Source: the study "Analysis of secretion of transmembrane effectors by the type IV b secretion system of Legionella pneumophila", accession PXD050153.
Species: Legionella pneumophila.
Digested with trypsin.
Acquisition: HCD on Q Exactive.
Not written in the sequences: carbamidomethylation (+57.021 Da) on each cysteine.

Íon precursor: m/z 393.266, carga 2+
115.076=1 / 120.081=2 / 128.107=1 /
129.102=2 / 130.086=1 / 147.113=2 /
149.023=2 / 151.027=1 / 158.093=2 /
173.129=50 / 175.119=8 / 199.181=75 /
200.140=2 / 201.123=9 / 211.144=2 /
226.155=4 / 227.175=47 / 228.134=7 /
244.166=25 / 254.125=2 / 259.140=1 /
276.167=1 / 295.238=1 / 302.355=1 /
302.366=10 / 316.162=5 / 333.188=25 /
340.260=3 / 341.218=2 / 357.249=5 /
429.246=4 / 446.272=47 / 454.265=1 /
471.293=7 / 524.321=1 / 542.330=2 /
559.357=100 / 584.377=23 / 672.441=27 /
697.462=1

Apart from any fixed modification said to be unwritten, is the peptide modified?
No modification to report.

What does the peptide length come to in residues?
Length: 7 residues.

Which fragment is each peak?
* 175.119 = y1 +R
* 276.167 = y2 +T
* 333.188 = y3 +G
* 446.272 = y4 +L
* 559.357 = y5 +I
* 672.441 = y6 +L
* 227.175 = b2 +IL
* 340.260 = b3 +I
* 158.093 = y1-NH3
* 259.140 = y2-NH3
* 316.162 = y3-NH3
* 429.246 = y4-NH3
* 542.330 = y5-NH3
* 199.181 = a2

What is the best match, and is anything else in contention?
ILILGTR, 99%

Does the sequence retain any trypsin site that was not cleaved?
Zero missed sites.